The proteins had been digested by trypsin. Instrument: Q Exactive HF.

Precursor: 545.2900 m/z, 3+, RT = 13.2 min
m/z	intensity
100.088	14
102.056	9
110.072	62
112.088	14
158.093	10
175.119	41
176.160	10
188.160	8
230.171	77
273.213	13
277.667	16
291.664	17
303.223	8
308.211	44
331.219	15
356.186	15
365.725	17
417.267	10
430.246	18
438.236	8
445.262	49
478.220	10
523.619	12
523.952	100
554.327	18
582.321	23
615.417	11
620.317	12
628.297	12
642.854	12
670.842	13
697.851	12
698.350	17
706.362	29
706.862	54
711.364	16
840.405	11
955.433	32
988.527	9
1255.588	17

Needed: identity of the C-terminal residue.
Residue: arginine (R).

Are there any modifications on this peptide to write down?
Yes. What should be reported: a TMT 6/10/11-plex tag on the N-terminus, a TMT 6/10/11-plex tag on K7 and oxidation on M8.

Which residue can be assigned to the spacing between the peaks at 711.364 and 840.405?
Between the peaks lies a gap of 129.041, matching glutamate (E), for which the residue mass is 129.043.

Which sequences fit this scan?
[TMT6plex]-TNHEEDK[TMT6plex]M[Oxidation]R (90%)

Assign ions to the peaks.
imm(E) (102.056), imm(H) (110.072), imm(R-NH3) (112.088), y1-NH3 (158.093), y1 (175.119), whole tag (230.171), b3 2+ (291.664), a1 (303.223), b1 (331.219), b4 2+ (356.186), a2 (417.267), b2 (445.262), b6 2+ (478.220), precursor-CH4SO 3+ (523.952), a3 (554.327), b3 (582.321), y3-CH4SO (615.417), b4 (711.364), b5 (840.405), b6 (955.433), y6-CH4SO (988.527)

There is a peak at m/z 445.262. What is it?
The peak at m/z 445.262 belongs to b2, i.e. the first 2 residues (TN), charge 1+.

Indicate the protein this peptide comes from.
Nexilin (Nexn, Q7TPW1), residues 136 to 144.